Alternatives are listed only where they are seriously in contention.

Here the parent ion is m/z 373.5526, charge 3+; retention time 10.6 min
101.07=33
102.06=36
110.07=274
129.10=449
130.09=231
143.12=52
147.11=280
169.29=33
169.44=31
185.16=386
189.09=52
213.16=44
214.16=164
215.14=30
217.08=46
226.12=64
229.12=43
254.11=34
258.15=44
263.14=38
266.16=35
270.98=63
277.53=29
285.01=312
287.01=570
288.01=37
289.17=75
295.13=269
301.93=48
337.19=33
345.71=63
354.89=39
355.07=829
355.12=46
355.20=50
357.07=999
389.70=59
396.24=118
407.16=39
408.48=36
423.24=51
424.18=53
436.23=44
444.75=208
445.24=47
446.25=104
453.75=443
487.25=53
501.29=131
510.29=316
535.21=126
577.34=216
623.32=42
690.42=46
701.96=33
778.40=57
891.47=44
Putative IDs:
  VIDTLHRHK (0.99)
Modifications: none | Formula: C49H83N17O13 | Precursor error: +0.3 ppm | Matched intensity: 42% | Backbone bonds with an ion: 6 of 8 | Neutral mass: 1117.636 Da | Residues whose order the peaks leave open: H6-H8
Annotation:
101.07=33 = ?
102.06=36 = ?
110.07=274 = immonium H
129.10=449 = y1-H2O
130.09=231 = y1-NH3
143.12=52 = ?
147.11=280 = y1
169.29=33 = ?
169.44=31 = ?
185.16=386 = a2
189.09=52 = ?
213.16=44 = b2
214.16=164 = ?
215.14=30 = ?
217.08=46 = ?
226.12=64 = ?
229.12=43 = ?
254.11=34 = ?
258.15=44 = ?
263.14=38 = ?
266.16=35 = y2-H2O
270.98=63 = ?
277.53=29 = ?
285.01=312 = ?
287.01=570 = ?
288.01=37 = ?
289.17=75 = y4^2
295.13=269 = ?
301.93=48 = ?
337.19=33 = ?
345.71=63 = y5^2
354.89=39 = ?
355.07=829 = ?
355.12=46 = ?
355.20=50 = ?
357.07=999 = ?
389.70=59 = ?
396.24=118 = y6^2
407.16=39 = ?
408.48=36 = ?
423.24=51 = y3-NH3
424.18=53 = ?
436.23=44 = ?
444.75=208 = y7-H2O^2
445.24=47 = y7-NH3^2
446.25=104 = ?
453.75=443 = y7^2
487.25=53 = ?
501.29=131 = y8-H2O^2
510.29=316 = y8^2
535.21=126 = ?
577.34=216 = y4
623.32=42 = ?
690.42=46 = y5
701.96=33 = ?
778.40=57 = ?
891.47=44 = ?

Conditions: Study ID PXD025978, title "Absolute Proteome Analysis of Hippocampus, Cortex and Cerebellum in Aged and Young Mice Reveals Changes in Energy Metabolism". The biological material was derived from Mus musculus. Recorded for this sample: strain: C57BL/10J; extract: SDS lysate, MED FASP LysC and trypsin digest. The proteins were cleaved with trypsin. Instrument and fragmentation method: Q Exactive HF, HCD.